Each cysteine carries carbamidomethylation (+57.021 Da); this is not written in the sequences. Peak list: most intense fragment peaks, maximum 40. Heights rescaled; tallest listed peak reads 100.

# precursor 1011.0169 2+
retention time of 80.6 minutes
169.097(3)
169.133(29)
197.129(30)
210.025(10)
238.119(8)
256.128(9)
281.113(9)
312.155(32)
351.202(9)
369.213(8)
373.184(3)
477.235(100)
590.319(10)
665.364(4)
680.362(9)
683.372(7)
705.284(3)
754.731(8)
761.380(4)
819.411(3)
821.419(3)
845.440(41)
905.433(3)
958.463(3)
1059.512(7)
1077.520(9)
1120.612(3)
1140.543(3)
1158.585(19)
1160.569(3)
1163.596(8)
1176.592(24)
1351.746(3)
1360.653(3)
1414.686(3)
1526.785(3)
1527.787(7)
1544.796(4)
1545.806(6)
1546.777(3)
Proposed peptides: {"VTASGPGLSSYGVPASLPVDF": "strong"}
Mods: none
Elemental formula: C92H141N21O30
Error: +1.9 ppm
Intensity explained: 80%
Cleavages seen: 6 of 20
Protein match: Filamin-B (FLNB, O75369)
Neutral mass: 2020.019 Da
Residues whose order the peaks leave open: V1-L8, S9-G12, P14-S16, P18-V19, D20-F21
Peak labels: 169.097 -> internal PA, 169.133 -> internal VP-28, 197.129 -> internal VP, 238.119 -> internal PAS-18, 256.128 -> internal PAS, 281.113 -> y2, 312.155 -> internal PVD, 369.213 -> internal PASL, 477.235 -> y4, 590.319 -> y5, 665.364 -> b8-18, 683.372 -> b8, 845.440 -> y8, 1059.512 -> b12-18, 1077.520 -> b12, 1158.585 -> b13-18, 1176.592 -> b13, 1526.785 -> b17-18, 1544.796 -> b17, 1545.806 -> b17 iso1

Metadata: Derived from Homo sapiens. Sample details: material: nasal mucosa tissue; clinical group: chronic rhinosinusitis. The proteins were cleaved with trypsin. Acquired on Q Exactive HF with HCD.